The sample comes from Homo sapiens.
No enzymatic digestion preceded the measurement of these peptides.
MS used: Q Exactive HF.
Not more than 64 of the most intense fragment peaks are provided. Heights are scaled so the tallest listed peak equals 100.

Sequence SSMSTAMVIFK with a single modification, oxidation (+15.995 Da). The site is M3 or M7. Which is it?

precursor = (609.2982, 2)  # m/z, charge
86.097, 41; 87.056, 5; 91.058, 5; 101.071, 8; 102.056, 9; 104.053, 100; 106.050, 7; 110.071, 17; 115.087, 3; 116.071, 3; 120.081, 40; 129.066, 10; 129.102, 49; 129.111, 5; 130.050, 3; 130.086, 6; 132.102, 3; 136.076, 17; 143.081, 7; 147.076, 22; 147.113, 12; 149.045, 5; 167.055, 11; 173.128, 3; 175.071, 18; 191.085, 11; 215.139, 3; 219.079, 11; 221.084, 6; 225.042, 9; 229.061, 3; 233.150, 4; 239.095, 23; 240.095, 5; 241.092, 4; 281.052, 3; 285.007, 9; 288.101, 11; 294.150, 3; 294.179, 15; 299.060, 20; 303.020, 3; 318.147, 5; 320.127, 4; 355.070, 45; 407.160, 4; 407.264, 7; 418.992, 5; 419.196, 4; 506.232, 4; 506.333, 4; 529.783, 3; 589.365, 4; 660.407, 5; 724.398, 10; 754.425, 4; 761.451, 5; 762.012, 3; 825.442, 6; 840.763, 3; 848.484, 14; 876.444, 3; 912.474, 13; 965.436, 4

Modification site M7, peptide SSMSTAM[Oxidation]VIFK. It is M7, and not M3, that fits y6 at 724.398, y7 at 825.442 and y8 at 912.474.

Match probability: 99%
Ions assigned: 86.097 [imm. L/I], 104.053 [imm. M], 120.081 [imm. F], 129.102 [y1-H2O], 130.086 [y1-NH3], 147.076 [a2], 147.113 [y1], 175.071 [b2], 191.085 [int SM-CO], 219.079 [int SM], 288.101 [b3-H2O], 294.179 [y2], 318.147 [int AM[Oxidation]V], 320.127 [int MST], 407.160 [int SMST], 407.264 [y3], 419.196 [int TAM[Oxidation]V], 506.333 [y4], 589.365 [y5-CH4SO], 660.407 [y6-CH4SO], 724.398 [y6], 761.451 [y7-CH4SO], 825.442 [y7], 848.484 [y8-CH4SO], 912.474 [y8]